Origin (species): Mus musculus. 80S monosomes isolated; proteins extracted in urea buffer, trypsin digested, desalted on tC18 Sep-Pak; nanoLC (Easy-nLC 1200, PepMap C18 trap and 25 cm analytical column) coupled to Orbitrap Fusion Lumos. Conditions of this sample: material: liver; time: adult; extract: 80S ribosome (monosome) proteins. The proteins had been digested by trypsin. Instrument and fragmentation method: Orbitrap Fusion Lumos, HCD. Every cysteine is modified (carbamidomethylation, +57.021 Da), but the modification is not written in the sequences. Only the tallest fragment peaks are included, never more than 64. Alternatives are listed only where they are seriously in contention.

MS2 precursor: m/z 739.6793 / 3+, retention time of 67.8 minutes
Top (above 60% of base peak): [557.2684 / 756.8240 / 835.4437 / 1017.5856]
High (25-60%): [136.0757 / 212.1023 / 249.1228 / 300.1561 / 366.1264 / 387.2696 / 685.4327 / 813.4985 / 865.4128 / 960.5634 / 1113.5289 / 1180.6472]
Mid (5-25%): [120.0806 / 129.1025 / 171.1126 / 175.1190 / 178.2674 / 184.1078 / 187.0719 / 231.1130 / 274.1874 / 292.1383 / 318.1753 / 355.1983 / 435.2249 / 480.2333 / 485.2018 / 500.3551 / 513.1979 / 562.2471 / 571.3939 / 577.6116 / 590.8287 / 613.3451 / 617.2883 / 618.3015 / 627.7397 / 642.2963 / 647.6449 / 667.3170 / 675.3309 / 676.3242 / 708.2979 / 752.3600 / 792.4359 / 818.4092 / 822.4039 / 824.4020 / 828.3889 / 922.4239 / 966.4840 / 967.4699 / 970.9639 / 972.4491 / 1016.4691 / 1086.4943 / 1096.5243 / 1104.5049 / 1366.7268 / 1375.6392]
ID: EFPNPEKFDPGHFLDENGK
Conf.: 99%
Alternative assignments: none
Monoisotopic mass: 2216.0174 Da
Precursor mass error: -0.6 ppm
Matched intensity: 35%
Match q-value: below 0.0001
Explained peaks:
120.08: imm. F
129.10: y1-H2O
249.12: a2
292.14: internal PGH
318.18: y3
355.20: internal PEK
480.23: y8++
557.27: y10++
562.25: y5
617.29: internal PEKFD
647.64: y17+++
667.32: internal PGHFLD
675.33: y6
752.36: y13++
822.40: y7
824.40: b7-H2O
828.39: b14++
865.41: y15++
922.42: y16++
970.96: y17++
972.45: b8-NH3
1016.47: y9
1086.49: b9-H2O
1096.52: y10-NH3
1104.50: b9
1113.53: y10
1375.64: y12
Another precursor seems to contribute: LGEYGFQNAILVR (2+, m/z 740.40): b2 171.11, y1 175.12, y2 274.19, b3 300.16, y3 387.27, y4 500.36, y5 571.39, y6 685.43, y7 813.50, y8 960.56, y9 1017.59, y10 1180.65